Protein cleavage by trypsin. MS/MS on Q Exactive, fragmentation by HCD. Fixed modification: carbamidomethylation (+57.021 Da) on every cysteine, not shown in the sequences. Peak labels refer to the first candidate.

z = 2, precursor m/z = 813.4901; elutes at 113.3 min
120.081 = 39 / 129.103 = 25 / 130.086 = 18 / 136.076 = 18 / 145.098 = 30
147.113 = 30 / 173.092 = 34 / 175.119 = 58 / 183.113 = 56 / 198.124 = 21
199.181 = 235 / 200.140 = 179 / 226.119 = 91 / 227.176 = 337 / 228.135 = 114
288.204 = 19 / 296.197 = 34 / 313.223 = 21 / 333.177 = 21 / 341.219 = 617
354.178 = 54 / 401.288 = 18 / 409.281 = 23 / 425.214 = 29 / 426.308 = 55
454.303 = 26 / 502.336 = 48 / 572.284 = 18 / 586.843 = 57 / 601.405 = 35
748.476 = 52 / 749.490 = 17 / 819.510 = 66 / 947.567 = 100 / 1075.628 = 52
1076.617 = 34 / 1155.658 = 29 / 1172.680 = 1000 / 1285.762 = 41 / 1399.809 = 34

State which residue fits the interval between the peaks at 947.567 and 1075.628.
The gap equals 128.061 and corresponds to glutamine (Q), which has a residue mass of 128.059.

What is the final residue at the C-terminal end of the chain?
R, that is, arginine.

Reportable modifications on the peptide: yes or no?
No modifications to list.

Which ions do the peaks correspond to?
y1+ +R at 175.119; y2+ +I at 288.204; y3+ +L at 401.288; y4+ +T at 502.336; y5+ +V at 601.405; y6+ +F at 748.476; y7+ +A at 819.510; y8+ +Q at 947.567; y9+ +Q at 1075.628; y10+ +P at 1172.680; y10++ at 586.843; y11+ +I at 1285.762; y12+ +N at 1399.809; b2+ +IL at 227.176; b3+ +N at 341.219; b4+ +I at 454.303; y10-NH3+ at 1155.658; a2+ at 199.181; a3+ at 313.223; a4+ at 426.308; internal PQ-CO at 198.124; internal LN-CO at 200.140; internal PQ at 226.119; internal LN at 228.135; internal PQQ at 354.178; internal PQQA at 425.214; internal PQQAF at 572.284; imm F at 120.081

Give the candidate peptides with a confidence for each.
ILNIPQQAFVTLIR
Reliability: confident, 99%

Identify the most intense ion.
m/z 1172.680: y10+, the last 10 residues (PQQAFVTLIR), charge 1+.

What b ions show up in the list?
b2, b3 and b4.

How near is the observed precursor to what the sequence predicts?
The m/z should be 813.4905 in theory, so the error is -0.5 ppm.